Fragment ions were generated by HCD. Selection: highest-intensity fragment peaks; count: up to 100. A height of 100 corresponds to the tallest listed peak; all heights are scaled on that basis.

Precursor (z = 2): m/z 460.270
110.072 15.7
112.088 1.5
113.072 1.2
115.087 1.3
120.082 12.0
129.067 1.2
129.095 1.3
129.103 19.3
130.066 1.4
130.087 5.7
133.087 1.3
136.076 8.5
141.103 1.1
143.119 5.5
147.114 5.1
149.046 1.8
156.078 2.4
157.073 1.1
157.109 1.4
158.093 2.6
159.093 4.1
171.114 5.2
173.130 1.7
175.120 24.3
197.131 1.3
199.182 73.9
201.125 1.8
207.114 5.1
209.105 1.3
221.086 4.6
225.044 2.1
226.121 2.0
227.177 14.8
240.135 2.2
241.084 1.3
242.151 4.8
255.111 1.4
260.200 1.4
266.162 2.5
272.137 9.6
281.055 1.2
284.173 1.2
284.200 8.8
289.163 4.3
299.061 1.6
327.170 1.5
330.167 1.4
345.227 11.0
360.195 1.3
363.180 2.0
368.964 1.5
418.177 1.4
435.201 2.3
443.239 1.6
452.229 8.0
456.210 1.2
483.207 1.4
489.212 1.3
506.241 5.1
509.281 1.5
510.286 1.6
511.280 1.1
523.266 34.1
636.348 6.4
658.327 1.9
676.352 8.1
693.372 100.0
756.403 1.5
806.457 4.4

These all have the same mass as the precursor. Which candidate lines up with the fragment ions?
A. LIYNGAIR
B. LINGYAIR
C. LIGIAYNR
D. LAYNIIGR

Select C (LIGIAYNR).

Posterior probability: 0.90
Ions assigned: 693.37 [y6]; 199.18 [a2]; 523.27 [y4]; 175.12 [y1]; 227.18 [b2]; 272.14 [y2-NH3]; 284.20 [b3]; 136.08 [imm Y]; 676.35 [y6-NH3]; 452.23 [y3]; 636.35 [y5]; 143.12 [int(IG-CO)]; 171.11 [int(IG)]; 506.24 [y4-NH3]; 242.15 [int(GIA)]; 806.46 [y7]; 289.16 [y2]; 158.09 [y1-NH3]; 435.20 [y3-NH3]; 112.09 [imm R-NH3]; 157.11 [y1-H2O]